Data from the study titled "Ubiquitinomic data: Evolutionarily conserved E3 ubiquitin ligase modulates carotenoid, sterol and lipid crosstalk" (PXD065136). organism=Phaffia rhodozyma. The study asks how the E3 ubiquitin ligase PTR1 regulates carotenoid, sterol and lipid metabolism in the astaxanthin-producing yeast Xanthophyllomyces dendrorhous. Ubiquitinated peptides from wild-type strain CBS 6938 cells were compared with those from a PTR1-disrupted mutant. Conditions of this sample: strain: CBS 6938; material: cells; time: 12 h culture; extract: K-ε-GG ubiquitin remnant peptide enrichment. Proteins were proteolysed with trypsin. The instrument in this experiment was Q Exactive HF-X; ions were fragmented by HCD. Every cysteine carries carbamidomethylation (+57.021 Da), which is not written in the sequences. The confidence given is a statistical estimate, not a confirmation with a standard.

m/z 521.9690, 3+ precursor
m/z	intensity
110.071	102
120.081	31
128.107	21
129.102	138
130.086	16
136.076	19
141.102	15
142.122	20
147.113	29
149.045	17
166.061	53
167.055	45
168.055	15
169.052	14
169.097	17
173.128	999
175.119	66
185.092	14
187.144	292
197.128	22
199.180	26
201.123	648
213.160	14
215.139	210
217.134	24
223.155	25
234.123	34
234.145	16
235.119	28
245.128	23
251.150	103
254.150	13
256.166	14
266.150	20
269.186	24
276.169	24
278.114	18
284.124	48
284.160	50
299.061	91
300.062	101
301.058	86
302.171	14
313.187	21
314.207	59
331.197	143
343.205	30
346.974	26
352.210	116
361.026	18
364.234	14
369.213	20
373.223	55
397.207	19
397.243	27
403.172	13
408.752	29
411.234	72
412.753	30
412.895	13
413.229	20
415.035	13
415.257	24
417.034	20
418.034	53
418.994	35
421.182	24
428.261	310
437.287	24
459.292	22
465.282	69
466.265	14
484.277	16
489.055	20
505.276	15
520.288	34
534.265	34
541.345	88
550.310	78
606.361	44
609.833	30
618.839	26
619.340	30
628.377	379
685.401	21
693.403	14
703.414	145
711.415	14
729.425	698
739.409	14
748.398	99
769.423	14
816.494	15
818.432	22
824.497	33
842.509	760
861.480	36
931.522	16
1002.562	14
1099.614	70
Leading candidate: TLIHPADLPFKPSK
Est. probability: 99%
PTMs: none
Elemental formula: C74H118N18O19
Error: +2.0 ppm
Explained intensity: 28%
From protein: Cryptochrome DASH (A0A0F7SRG4)
Measured neutral mass: 1562.885 Da
Order taken from the database: T1-L2
Interpreted peaks:
| m/z | ion |
|---|---|
| 110.071 | imm H |
| 120.081 | imm F |
| 129.102 | y1-H2O |
| 130.086 | y1-NH3 |
| 147.113 | y1 |
| 187.144 | a2 |
| 197.128 | b2-H2O |
| 215.139 | b2 |
| 234.145 | y2 |
| 284.124 | internal PAD |
| 313.187 | y3-H2O |
| 331.197 | y3 |
| 343.205 | y6-H2O^2 |
| 352.210 | y6^2 |
| 364.234 | internal LIH |
| 373.223 | internal PFK |
| 397.207 | internal PADL |
| 408.752 | y7^2 |
| 412.895 | y11^3 |
| 413.229 | y11^3+i |
| 421.182 | internal HPAD |
| 437.287 | a4 |
| 459.292 | y4 |
| 465.282 | b4 |
| 466.265 | y8^2 |
| 550.310 | y10^2 |
| 606.361 | y5 |
| 609.833 | y11-H2O^2 |
| 618.839 | y11^2 |
| 619.340 | y11^2+i |
| 685.401 | y6-H2O |
| 703.414 | y6 |
| 748.398 | b7 |
| 816.494 | y7 |
| 861.480 | b8 |
| 931.522 | y8 |
| 1002.562 | y9 |
| 1099.614 | y10 |
Probably co-isolated: TVITSLPGVR (2+), giving y1 175.119, b2 201.123, b3 314.207, b4 415.257, y4 428.261, y5 541.345, y6 628.377, y7 729.425, y8 842.509